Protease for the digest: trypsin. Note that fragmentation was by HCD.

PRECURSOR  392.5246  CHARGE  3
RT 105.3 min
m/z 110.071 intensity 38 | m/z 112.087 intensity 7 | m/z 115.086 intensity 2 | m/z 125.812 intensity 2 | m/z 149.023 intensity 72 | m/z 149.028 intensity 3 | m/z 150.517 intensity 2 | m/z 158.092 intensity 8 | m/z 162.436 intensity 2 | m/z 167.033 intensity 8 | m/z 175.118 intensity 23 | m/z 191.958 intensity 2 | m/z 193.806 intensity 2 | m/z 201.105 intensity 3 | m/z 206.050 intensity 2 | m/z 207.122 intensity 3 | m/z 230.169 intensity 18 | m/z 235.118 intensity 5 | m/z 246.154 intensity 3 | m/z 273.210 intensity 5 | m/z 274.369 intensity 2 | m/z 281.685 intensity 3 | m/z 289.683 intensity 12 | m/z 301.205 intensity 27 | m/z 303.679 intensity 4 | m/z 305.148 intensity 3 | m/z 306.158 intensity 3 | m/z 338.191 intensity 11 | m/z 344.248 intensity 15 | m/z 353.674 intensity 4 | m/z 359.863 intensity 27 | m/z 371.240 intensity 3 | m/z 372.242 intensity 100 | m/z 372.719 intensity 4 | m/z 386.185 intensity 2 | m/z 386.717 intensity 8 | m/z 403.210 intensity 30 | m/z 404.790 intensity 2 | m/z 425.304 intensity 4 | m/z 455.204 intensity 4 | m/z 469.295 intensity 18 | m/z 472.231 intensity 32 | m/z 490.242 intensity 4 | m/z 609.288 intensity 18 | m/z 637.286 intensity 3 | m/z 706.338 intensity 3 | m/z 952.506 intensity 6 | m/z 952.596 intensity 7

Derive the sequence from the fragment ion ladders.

A precursor at m/z 392.5246 with charge 3+ means a neutral mass of 1174.552 Da.

Start at 19.018 (water plus a proton) and follow the y series from the C-terminus:
y1 175.118: +156.100 = R
y2 306.158: +131.040 = M
y3 403.210: +97.052 = P
What is left from the last y ion to MH+: 772.35 = an unread stretch

From the N-terminus, the b series, with one proton (1.007) as its origin:
b1 301.205: +300.198 = A with the terminal +229.16
b2 372.242: +71.037 = A
b3 469.295: +97.053 = P

Joining the ladders at b 469.295 and y 403.210: 304.06 = an unread stretch

Reading, N- to C-terminus: [TMT6plex]-AAP{304.06}PMR (unresolved stretches are given as masses).

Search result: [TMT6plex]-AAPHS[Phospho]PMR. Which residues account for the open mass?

Gap 304.06 -> HS[Phospho] (304.057)
Its calculated mass is 1174.552 Da, and the precursor gives 1174.552.

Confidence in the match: high
Annotation: 372.242 is b2 | 110.071 is imm(H) | 472.231 is y4-H3PO4 | 403.210 is y3 | 301.205 is b1 | 359.863 is precursor-H3PO4 3+ | 175.118 is y1 | 230.169 is whole tag | 469.295 is b3 | 609.288 is y5-H3PO4 | 344.248 is a2 | 338.191 is b5-H3PO4 2+ | 386.717 is b6-H3PO4 2+ | 158.092 is y1-NH3 | 112.087 is imm(R-NH3) | 235.118 is int PH | 273.210 is a1 | 303.679 is b4 2+ | 353.674 is y6-H3PO4 2+ | 305.148 is y5-H3PO4 2+ | 706.338 is y6-H3PO4 | 207.122 is int PH-CO | 306.158 is y2 | 386.185 is y3-NH3